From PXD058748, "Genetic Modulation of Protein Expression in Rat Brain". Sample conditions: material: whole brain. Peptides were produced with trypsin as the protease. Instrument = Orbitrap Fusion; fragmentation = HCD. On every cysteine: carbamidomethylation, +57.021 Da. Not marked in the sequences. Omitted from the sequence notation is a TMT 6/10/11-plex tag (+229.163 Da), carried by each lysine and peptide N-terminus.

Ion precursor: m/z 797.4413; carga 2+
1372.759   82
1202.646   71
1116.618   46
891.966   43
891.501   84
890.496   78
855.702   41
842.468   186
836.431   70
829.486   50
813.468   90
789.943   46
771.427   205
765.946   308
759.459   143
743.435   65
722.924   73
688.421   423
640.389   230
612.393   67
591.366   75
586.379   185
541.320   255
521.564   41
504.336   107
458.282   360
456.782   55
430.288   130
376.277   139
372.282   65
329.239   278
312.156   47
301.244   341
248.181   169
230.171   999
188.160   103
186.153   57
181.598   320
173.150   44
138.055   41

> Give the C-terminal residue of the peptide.
Lysine (K).

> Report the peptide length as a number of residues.
Residues: 10.

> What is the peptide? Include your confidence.
VEM[Oxidation]VMAPSQK
Est. probability: 0.95
Could also be: VEMVM[Oxidation]APSQK - 0.05
The doubt is over which residue is modified.

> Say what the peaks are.
intact tag 230.17, a1 301.24, b1 329.24, y1 376.28, a2 430.29, b2 458.28, y2 504.34, b3-64 541.32, y3 591.37, b4-64 640.39, y4 688.42, y5 759.46, b5-64 771.43, b6-64 842.47, y6 890.50, y6 iso1 891.50

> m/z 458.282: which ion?
mz=458.282; ion=b2; description=the first 2 residues (VE), charge 1+

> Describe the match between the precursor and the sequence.
The calculated m/z comes out at 797.4409, for an error of +0.5 ppm.

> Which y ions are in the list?
y1, y2, y3, y4, y5 and y6.